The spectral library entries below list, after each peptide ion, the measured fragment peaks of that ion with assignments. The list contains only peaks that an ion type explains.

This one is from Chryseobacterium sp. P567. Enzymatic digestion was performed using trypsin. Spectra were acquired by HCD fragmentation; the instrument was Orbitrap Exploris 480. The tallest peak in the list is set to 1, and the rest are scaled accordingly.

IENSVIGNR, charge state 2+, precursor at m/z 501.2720
- 112.087/0.03 = immonium R-NH3
- 158.092/0.05 = y1-NH3
- 175.119/0.20 = y1
- 215.139/0.62 = a2
- 226.082/0.06 = internal EN-H2O
- 243.134/0.36 = b2
- 244.093/0.04 = internal EN
- 272.135/0.06 = y2-NH3
- 283.140/0.05 = internal NSV-H2O
- 301.150/0.11 = internal NSV
- 313.114/0.07 = internal ENS-H2O
- 329.157/0.10 = y3-NH3
- 331.124/0.04 = internal ENS
- 346.183/0.30 = y3
- 357.177/0.04 = b3
- 426.199/0.05 = b4-H2O
- 442.240/0.11 = y4-NH3
- 459.267/0.60 = y4
- 558.335/0.25 = y5
- 645.367/0.36 = y6
- 741.399/0.07 = y7-H2O
- 742.383/0.17 = y7-NH3
- 759.410/1.00 = y7
- 870.442/0.10 = y8-H2O
- 871.426/0.14 = y8-NH3
- 888.452/0.48 = y8
Confidence in the match: very strong